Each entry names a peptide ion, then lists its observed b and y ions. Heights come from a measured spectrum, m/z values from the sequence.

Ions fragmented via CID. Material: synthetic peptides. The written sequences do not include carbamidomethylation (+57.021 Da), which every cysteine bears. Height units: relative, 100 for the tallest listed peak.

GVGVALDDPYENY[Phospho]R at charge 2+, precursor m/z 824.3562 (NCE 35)
313.187	9	b4
384.224	7	b5
418.149	9	y2
497.308	15	b6
518.692	5	y7²⁺
532.192	17	y3
576.206	7	y8²⁺
612.335	15	b7
632.748	5	y9²⁺
661.234	8	y4
668.266	19	y10²⁺
717.800	18	y11²⁺
727.362	33	b8
746.311	19	y12²⁺
795.845	68	y13²⁺
921.350	100	y6
987.478	7	b10
1036.377	50	y7
1116.521	15	b11
1151.404	67	y8
1230.564	3	b12
1264.488	38	y9
1335.525	46	y10
1473.593	5	b13
1491.615	1	y12

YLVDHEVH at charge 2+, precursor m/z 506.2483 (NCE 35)
156.077	14	y1
255.145	18	y2
261.127	3	y4²⁺
277.155	51	b2
318.640	3	y5²⁺
368.175	47	y6²⁺
376.223	6	b3
384.188	6	y3
424.717	22	y7²⁺
428.714	2	b7²⁺
491.250	10	b4
521.247	24	y4
628.309	3	b5
636.274	43	y5
735.342	100	y6
757.352	24	b6
848.426	3	y7
856.420	35	b7

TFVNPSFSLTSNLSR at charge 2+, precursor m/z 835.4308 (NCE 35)
249.123	5	b2
262.151	3	y2
348.192	7	b3
375.235	2	y3
439.241	1	y8²⁺
462.235	14	b4
489.278	5	y4
559.287	4	b5
576.310	14	y5
604.817	19	y11²⁺
646.320	3	b6
661.839	22	y12²⁺
677.358	17	y6
711.373	23	y13²⁺
784.907	2	y14²⁺
790.442	14	y7
793.388	12	b7
877.474	37	y8
880.420	3	b8
993.504	5	b9
1024.542	13	y9
1094.552	6	b10
1111.574	8	y10
1181.584	2	b11
1208.627	100	y11
1295.627	2	b12
1322.670	33	y12
1408.711	4	b13
1421.738	8	y13
1495.743	3	b14

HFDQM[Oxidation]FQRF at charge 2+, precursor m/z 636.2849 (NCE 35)
285.135	76	b2
322.187	17	y2
338.131	7	b5²⁺
400.162	34	b3
450.246	10	y3
528.220	10	b4
553.745	41	b8²⁺
567.755	14	y8²⁺
597.314	17	y4
675.255	7	b5
744.350	10	y5
822.324	7	b6
872.408	52	y6
950.383	10	b7
987.435	100	y7
1134.504	41	y8

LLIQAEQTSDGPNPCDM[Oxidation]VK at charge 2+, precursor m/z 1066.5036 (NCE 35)
340.259	1	b3
393.217	5	y3
468.318	3	b4
508.244	6	y4
539.355	6	b5
668.398	15	b6
765.327	95	y6
796.456	15	b7
797.330	4	y14²⁺
879.370	13	y7
896.877	11	y16²⁺
897.504	28	b8
953.419	21	y17²⁺
976.423	30	y8
984.536	12	b9
1009.962	2	y18²⁺
1033.444	100	y9
1099.563	37	b10
1148.471	31	y10
1156.584	12	b11
1235.503	57	y11
1253.637	2	b12
1336.551	39	y12
1367.680	48	b13
1464.733	17	b14
1593.652	15	y14
1624.764	6	b15
1664.689	12	y15
1739.791	6	b16
1792.748	1	y16
1886.826	2	b17
1985.894	4	b18

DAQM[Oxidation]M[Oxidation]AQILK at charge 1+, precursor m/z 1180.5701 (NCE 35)
462.165	3	b4
501.340	11	y4
572.377	18	y5
609.201	9	b5
680.238	20	b6
719.412	13	y6
808.296	42	b7
866.447	14	y7
921.380	86	b8
994.506	7	y8
1034.464	84	b9
1065.543	100	y9

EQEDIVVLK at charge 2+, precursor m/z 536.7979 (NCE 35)
258.108	4	b2
260.197	51	y2
286.213	1	y5²⁺
359.265	79	y3
387.151	1	b3
408.247	2	y7²⁺
458.334	100	y4
472.277	6	y8²⁺
502.178	2	b4
571.418	20	y5
615.262	6	b5
686.445	24	y6
714.330	2	b6
813.399	4	b7
815.487	28	y7
926.483	4	b8

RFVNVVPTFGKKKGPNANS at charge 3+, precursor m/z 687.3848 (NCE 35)
308.682	3	b5²⁺
344.175	1	y7²⁺
358.216	5	b6²⁺
403.245	3	b3
408.222	1	y8²⁺
472.270	3	y9²⁺
500.780	5	y10²⁺
502.226	5	y5
517.288	27	b4
559.247	11	y6
574.315	12	y11²⁺
616.357	78	b5
624.838	2	y12²⁺
673.365	40	y13²⁺
715.425	100	b6
722.899	4	y14²⁺
751.454	27	b13²⁺
779.964	9	b14²⁺
815.437	19	y8
829.455	2	y16²⁺
878.989	4	y17²⁺
885.512	7	b16²⁺
913.525	15	b8
921.031	9	b17²⁺
943.532	6	y9
952.523	8	y18²⁺
1000.553	15	y10
1060.594	7	b9
1117.615	8	b10
1147.622	4	y11
1245.710	4	b11
1248.670	3	y12
1345.722	21	y13